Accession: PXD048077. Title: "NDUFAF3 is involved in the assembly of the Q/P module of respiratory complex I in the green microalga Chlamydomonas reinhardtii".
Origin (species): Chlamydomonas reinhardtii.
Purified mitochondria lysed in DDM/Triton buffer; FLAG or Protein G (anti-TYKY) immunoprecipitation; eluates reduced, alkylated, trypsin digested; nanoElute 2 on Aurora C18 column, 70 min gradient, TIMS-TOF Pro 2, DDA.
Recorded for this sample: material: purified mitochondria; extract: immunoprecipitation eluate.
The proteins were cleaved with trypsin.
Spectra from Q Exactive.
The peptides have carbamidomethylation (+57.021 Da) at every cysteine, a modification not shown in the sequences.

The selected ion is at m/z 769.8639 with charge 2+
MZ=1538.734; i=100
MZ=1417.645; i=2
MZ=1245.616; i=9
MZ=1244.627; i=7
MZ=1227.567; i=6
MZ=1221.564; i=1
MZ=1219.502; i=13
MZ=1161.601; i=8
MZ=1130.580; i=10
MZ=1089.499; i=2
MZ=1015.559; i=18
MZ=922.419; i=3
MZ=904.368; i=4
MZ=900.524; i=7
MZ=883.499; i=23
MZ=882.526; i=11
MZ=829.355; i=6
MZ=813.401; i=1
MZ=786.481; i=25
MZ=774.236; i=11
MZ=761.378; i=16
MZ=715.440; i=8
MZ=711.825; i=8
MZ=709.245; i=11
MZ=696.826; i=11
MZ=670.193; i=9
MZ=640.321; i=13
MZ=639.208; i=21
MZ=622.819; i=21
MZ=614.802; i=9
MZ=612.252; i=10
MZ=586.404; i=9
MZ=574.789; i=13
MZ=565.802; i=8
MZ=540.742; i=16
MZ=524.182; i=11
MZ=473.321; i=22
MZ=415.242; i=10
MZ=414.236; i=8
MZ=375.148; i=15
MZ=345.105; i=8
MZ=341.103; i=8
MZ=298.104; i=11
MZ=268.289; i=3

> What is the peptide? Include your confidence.
1. YMNDDNAELVAKR [99%]

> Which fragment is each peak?
  345.105 internal NDD
  473.321 y4
  524.182 b4
  565.802 y10 2+
  586.404 y5
  622.819 y11 2+
  639.208 b5
  715.440 y6
  786.481 y7
  882.526 y8-H2O
  883.499 y8-NH3
  900.524 y8
  1015.559 y9
  1130.580 y10
  1219.502 b11-NH3
  1244.627 y11
  1538.734 precursor

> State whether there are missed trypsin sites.
1, namely after K12.

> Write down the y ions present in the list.
y4, y5, y6, y7, y8, y9, y10 and y11.

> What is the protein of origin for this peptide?
COX assembly mitochondrial protein (CHLRE_10g440150v5, A8IIJ9), residues 85 to 97.